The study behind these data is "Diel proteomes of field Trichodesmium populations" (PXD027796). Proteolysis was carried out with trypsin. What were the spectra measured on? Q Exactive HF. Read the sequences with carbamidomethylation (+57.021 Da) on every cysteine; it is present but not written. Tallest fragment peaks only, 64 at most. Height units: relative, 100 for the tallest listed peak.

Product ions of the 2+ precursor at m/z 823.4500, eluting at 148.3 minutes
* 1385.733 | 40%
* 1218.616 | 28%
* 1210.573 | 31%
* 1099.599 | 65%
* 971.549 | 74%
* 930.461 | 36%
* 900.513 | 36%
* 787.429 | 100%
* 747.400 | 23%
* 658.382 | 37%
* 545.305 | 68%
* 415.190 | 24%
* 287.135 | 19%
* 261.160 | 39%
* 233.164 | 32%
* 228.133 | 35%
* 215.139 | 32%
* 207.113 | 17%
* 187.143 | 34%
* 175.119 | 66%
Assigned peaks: y1 = 175.119, y5 = 545.305, y6 = 658.382, y7 = 787.429, y8 = 900.513, y9 = 971.549, y10 = 1099.599, y13 = 1385.733, b2 = 261.160, a2 = 233.164, internal TGQ = 287.135, internal TGQQ = 415.190
First choice: IFTGQQALELGVVDR
Estimated confidence: 99%
Alternatives: nothing close
Modified residues: none
Molecular formula: C73H120N20O23
Calculated mass: 1644.8835 Da
Precursor error: +1.2 ppm
Bond coverage: 8 of 14
Observed mass: 1644.885 Da
Residues the ladder does not order: I1-F2, T3-Q5, G11-D14